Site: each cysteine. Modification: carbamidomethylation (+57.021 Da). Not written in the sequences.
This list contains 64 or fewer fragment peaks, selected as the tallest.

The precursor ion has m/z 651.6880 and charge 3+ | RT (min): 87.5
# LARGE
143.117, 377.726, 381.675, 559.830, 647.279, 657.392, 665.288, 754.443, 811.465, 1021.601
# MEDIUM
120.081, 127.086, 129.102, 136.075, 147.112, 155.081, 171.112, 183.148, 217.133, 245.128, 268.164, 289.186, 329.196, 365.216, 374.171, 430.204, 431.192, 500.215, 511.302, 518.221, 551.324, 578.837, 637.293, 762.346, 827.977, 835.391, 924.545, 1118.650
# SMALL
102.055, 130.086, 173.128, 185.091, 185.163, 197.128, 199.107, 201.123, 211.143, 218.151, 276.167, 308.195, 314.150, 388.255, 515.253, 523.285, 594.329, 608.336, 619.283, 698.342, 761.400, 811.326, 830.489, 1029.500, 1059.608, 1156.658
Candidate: AVPFEGSFPPLGPPTAVAAK, 0.99
Mass error: +0.7 ppm
Matched intensity: 75%
Backbone bonds with an ion: 12 of 19
Protein match: Uncharacterized protein (AXG93_399s1250, A0A176WL04)
Position in protein: 751-770
Protein's organism: Marchantia polymorpha
Residues the ladder does not order: A1-V2, F4-F8, P14-A16
Fragment assignments: immonium E 102.055 | immonium F 120.081 | GP-CO internal 127.086 | y(1)-H2O+ 129.102 | y(1)-NH3+ 130.086 | a(2)+ 143.117 | y(1)+ 147.112 | GP internal 155.081 | b(2)+ 171.112 | PL-CO internal 183.148 | VP internal 197.128 | PT internal 199.107 | y(2)-NH3+ 201.123 | PL internal 211.143 | PF-CO internal 217.133 | y(2)+ 218.151 | PF internal 245.128 | b(3)+ 268.164 | y(3)+ 289.186 | PPL internal 308.195 | y(7)++ 329.196 | PPLG internal 365.216 | PFE internal 374.171 | y(8)++ 377.726 | y(4)+ 388.255 | PFEG internal 431.192 | y(11)++ 511.302 | PFEGS internal 518.221 | y(12)++ 559.830 | y(7)+ 657.392 | PFEGSF internal 665.288 | y(8)+ 754.443 | y(16)-NH3++ 761.400 | y(9)+ 811.465 | b(8)+ 835.391 | y(10)+ 924.545 | y(11)+ 1021.601 | b(10)+ 1029.500 | y(12)+ 1118.650

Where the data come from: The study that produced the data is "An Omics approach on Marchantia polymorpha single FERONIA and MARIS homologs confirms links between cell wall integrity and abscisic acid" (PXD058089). organism=Marchantia polymorpha. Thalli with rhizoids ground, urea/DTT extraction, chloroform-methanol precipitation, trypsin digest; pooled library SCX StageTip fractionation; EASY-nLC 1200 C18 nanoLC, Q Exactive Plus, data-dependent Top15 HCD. Sample details: run type: fraction series; material: thallus with rhizoids; pooled conditions: Tak-1, Tak-2, Mpfer-1, Mpmri-1; extract: strong cation exchange fractionation; fraction: SCX fraction 6. The sample was digested using trypsin. Instrument: Q Exactive Plus, HCD.